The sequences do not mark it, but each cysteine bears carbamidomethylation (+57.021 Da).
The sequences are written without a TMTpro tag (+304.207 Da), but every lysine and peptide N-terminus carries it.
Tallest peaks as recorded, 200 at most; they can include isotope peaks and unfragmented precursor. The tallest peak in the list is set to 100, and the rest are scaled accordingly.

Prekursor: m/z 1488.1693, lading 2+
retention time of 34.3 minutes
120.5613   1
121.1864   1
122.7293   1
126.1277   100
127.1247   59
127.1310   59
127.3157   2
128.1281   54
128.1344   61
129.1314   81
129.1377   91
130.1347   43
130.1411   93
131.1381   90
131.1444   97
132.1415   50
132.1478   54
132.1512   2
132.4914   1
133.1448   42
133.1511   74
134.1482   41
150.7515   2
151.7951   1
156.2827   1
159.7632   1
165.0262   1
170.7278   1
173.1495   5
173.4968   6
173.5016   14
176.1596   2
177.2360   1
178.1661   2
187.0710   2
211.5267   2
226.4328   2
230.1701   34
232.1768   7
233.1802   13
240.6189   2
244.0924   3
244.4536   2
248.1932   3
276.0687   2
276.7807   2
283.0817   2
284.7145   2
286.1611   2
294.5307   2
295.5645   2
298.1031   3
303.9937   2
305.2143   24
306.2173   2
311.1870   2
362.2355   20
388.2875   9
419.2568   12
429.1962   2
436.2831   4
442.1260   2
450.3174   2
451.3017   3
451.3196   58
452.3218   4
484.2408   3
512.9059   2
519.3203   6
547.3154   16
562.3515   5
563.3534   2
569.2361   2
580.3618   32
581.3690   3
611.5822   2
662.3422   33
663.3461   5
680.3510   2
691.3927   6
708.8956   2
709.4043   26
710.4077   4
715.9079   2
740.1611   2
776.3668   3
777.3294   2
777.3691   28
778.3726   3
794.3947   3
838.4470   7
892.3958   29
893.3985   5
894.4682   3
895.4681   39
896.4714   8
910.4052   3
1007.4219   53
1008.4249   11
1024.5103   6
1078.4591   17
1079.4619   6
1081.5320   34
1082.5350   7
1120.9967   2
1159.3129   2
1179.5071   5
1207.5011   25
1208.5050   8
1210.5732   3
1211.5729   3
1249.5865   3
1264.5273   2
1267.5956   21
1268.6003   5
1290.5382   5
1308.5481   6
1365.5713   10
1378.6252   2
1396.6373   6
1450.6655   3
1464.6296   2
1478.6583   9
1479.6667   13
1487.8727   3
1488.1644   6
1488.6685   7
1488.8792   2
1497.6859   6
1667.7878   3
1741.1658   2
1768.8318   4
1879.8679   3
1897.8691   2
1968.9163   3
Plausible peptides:
1. GGQDDDDAETGLTEGEGEGEEEK, very strong, 99%
Modifications: only the fixed ones | Chemical formula: C107[13C]14H189N27[15N]4O55 | Explained intensity: 90% | Backbone bonds with an ion: 22 of 22 | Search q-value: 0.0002 | From protein: Synaptotagmin-2 (Syt2, P29101) | Neutral mass: 2974.324 Da | Stretches of unproven order: none
Peak labels: 451.3196 = y1, 580.3618 = y2, 709.4043 = y3, 838.4470 = y4, 895.4681 = y5, 1024.5103 = y6, 1081.5320 = y7, 1210.5732 = y8, 1267.5956 = y9, 1396.6373 = y10, 1497.6859 = y11, 1667.7878 = y13, 1768.8318 = y14, 1897.8691 = y15, 1968.9163 = y16, 362.2355 = b1, 419.2568 = b2, 547.3154 = b3, 662.3422 = b4, 777.3691 = b5, 892.3958 = b6, 1007.4219 = b7, 1078.4591 = b8, 1207.5011 = b9, 1308.5481 = b10, 1365.5713 = b11, 1478.6583 = b12, 562.3515 = y2-H2O, 691.3927 = y3-H2O, 1249.5865 = y9-H2O, 1378.6252 = y10-H2O, 1879.8679 = y15-H2O, 1290.5382 = b10-H2O, 519.3203 = a3, 1179.5071 = a9, 1450.6655 = a12, 1479.6667 = prec-NH3²⁺, 1488.1644 = prec²⁺, 187.0710 = int. DA, 244.0924 = int. QD, 305.2143 = intact tag, 126.1277 = reporter, 127.1247 = reporter, 127.1310 = reporter, 128.1281 = reporter, 128.1344 = reporter, 129.1314 = reporter, 129.1377 = reporter, 130.1347 = reporter, 130.1411 = reporter, 131.1381 = reporter, 131.1444 = reporter, 132.1415 = reporter, 132.1478 = reporter, 132.1512 = reporter, 133.1448 = reporter, 133.1511 = reporter, 134.1482 = reporter, 306.2173 = intact tag M+1, 452.3218 = y1 M+1, 563.3534 = y2-H2O M+1, 581.3690 = y2 M+1, 663.3461 = b4 M+1, 710.4077 = y3 M+1, 778.3726 = b5 M+1, 893.3985 = b6 M+1, 896.4714 = y5 M+1, 1008.4249 = b7 M+1, 1079.4619 = b8 M+1, 1082.5350 = y7 M+1, 1208.5050 = b9 M+1, 1211.5729 = y8 M+1, 1268.6003 = y9 M+1, 1488.6685 = prec²⁺ M+1

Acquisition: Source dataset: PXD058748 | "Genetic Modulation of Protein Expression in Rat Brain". The sample comes from Rattus norvegicus. Sample details: material: whole brain. Proteins were cut into peptides with trypsin. Instrument used: Orbitrap Fusion. Fragmentation used: HCD.